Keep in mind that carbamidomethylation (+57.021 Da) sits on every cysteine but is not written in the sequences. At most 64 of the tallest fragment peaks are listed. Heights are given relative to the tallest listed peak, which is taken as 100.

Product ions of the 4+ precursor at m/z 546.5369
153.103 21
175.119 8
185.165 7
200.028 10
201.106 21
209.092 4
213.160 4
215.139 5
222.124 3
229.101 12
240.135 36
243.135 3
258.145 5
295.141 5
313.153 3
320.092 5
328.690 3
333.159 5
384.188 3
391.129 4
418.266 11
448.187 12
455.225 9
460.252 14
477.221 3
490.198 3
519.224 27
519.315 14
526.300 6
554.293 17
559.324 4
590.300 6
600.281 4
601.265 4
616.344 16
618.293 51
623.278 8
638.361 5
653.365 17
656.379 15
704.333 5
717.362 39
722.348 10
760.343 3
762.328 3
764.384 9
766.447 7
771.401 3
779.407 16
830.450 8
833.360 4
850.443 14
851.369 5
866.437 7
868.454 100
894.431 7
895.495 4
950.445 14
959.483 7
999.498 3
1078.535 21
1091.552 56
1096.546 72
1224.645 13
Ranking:
1. KGM(+15.99)DAVVIEKPMPDHTTAVK, 99%
Modified residues: oxidation on M3
Chemical formula: C94H159N25O30S2
Theoretical neutral mass: 2182.1126 Da
Explained intensity: 73%
Backbone bonds with an ion: 14 of 19
Protein: Acetate kinase (ackA, A0A0B7H073)
Residues: 46-65
Precursor neutral mass: 2182.118 Da
Order not fixed by the main ion series: K1-M3, T17-K20
What each peak is: 185.165 is internal VI-CO; 201.106 is internal PM-CO; 213.160 is internal VI; 215.139 is internal IE-CO; 229.101 is internal PM; 240.135 is internal EK-H2O; 243.135 is internal IE; 258.145 is internal EK; 320.092 is internal GM(+15.99)D; 328.690 is y6 2+; 333.159 is b3; 384.188 is b4-CH4SO; 391.129 is internal GM(+15.99)DA; 418.266 is y4; 448.187 is b4; 455.225 is b5-CH4SO; 519.224 is b5; 519.315 is y5; 554.293 is b6-CH4SO; 590.300 is a6; 600.281 is b6-H2O; 601.265 is b6-NH3; 618.293 is b6; 623.278 is internal PDHTTA; 638.361 is y6-H2O; 653.365 is b7-CH4SO; 656.379 is y6; 717.362 is b7; 764.384 is b14 2+; 766.447 is b8-CH4SO; 771.401 is y7; 830.450 is b8; 850.443 is y8-H2O; 868.454 is y8; 895.495 is b9-CH4SO; 959.483 is b9; 999.498 is y9; 1078.535 is y10-H2O; 1096.546 is y10; 1224.645 is y11

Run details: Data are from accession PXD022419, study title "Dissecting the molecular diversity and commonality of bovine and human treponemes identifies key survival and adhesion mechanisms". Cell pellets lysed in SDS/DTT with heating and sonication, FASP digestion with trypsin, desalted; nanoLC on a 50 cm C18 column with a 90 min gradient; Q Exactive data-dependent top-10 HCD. Sample conditions: organism: Treponema phagedenis; material: cell pellet. The proteins had been digested by trypsin. The instrument was Q Exactive.